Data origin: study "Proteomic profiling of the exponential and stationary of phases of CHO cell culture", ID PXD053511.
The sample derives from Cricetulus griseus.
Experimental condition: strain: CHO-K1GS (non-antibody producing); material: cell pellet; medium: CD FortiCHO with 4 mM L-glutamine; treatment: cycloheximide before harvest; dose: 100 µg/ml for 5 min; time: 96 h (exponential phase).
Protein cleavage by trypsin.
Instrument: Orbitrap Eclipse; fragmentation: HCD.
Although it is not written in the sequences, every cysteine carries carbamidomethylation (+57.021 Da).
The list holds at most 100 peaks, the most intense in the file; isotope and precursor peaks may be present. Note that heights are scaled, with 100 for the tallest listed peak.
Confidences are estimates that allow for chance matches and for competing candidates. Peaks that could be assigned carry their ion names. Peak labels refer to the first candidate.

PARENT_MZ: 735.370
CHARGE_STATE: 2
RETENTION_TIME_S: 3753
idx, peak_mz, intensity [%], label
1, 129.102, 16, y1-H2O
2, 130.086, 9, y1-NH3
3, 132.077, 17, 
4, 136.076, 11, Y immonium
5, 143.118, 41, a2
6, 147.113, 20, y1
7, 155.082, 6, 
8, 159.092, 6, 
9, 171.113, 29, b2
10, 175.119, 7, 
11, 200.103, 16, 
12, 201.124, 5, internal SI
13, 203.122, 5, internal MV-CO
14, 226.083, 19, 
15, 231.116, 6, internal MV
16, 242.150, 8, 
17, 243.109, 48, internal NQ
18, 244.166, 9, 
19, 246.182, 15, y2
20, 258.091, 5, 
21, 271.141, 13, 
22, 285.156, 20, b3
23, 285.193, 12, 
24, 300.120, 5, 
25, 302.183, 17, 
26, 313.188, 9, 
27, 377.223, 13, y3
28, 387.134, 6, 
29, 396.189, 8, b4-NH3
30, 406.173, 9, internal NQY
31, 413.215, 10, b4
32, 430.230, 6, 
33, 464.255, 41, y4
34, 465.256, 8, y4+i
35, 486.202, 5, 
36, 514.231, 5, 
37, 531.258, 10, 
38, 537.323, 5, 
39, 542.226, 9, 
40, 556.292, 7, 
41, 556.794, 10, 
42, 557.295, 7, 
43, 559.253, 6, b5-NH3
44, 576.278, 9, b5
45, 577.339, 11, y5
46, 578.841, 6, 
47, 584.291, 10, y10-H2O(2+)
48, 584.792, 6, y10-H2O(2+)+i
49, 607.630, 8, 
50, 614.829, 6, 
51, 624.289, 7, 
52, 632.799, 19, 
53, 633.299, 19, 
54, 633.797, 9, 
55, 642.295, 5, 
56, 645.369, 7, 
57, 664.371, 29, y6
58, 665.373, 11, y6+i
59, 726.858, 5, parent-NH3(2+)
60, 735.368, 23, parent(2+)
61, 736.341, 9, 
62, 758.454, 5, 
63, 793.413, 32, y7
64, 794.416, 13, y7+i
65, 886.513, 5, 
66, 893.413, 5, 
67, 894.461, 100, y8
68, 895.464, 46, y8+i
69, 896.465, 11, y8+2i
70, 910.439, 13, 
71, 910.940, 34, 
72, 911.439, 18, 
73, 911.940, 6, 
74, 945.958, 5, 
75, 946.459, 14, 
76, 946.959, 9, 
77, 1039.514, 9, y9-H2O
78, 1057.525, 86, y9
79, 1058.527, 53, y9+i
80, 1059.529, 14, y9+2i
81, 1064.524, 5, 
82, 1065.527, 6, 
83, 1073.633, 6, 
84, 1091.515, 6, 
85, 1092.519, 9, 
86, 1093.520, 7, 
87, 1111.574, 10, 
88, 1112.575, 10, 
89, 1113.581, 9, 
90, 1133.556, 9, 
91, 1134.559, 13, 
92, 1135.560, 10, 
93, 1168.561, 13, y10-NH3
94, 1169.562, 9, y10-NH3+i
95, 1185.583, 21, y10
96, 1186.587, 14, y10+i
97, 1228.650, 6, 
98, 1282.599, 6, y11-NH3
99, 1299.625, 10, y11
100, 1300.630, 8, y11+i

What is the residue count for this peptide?
13 amino acid residues.

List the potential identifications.
GLNQYTESISMVK (99%)

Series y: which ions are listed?
y1, y2, y3, y4, y5, y6, y7, y8, y9, y10 and y11.

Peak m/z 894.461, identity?
m/z 894.461: y8, the last 8 residues (TESISMVK), charge 1+.

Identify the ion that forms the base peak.
At m/z 894.461 the ion is y8, which denotes the last 8 residues (TESISMVK), charge 1+.